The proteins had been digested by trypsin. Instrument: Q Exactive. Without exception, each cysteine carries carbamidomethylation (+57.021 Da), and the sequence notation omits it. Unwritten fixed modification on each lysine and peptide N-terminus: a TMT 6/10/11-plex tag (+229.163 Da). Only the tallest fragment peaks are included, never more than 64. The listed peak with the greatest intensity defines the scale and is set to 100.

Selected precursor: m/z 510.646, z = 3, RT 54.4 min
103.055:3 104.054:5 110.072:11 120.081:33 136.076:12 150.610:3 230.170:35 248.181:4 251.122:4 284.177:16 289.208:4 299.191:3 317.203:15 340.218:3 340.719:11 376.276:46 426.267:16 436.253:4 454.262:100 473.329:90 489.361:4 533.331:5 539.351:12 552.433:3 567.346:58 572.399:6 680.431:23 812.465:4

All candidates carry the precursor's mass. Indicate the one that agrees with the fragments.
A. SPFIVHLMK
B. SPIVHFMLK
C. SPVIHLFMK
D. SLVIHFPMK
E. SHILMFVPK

SHILMFVPK, labeled E. In terms of matched b and y ions, the counts are 2 for A, 3 for B, 2 for C, 2 for D and 9 for E.

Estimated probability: 99%
Annotated peaks: 376.276 (y1), 473.329 (y2), 572.399 (y3), 317.203 (b1), 454.262 (b2), 567.346 (b3), 284.177 (b3++), 680.431 (b4), 340.719 (b4++), 436.253 (b2-H2O), 289.208 (a1), 426.267 (a2), 539.351 (a3), 104.054 (imm(M)), 110.072 (imm(H)), 120.081 (imm(F)), 230.170 (whole tag)